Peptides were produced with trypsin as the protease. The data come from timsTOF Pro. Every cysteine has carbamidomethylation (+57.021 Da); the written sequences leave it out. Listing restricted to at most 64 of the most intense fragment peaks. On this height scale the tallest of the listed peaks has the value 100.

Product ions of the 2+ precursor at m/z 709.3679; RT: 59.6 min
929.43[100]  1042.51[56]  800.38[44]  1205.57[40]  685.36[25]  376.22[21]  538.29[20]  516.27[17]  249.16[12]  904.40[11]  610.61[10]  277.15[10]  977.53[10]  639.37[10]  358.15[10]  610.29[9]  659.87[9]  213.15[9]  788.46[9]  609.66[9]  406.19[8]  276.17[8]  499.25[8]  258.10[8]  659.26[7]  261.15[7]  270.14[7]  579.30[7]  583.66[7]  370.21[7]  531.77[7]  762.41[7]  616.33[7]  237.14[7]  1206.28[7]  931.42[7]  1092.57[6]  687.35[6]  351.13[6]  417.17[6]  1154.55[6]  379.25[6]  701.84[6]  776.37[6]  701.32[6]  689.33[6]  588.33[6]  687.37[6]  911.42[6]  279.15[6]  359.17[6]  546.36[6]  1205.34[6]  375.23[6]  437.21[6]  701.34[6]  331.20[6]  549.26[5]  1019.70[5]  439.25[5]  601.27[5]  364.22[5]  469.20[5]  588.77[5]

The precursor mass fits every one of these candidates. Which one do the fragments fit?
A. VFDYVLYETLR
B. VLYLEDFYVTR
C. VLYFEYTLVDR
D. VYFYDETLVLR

The answer is B, VLYLEDFYVTR.

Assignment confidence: 99%
Peaks accounted for: y2 (276.17), y3 (375.23), y4 (538.29), y5 (685.36), y6 (800.38), y7 (929.43), y8 (1042.51), y9 (1205.57), b3 (376.22), y7-H2O (911.42), int(YLE) (406.19)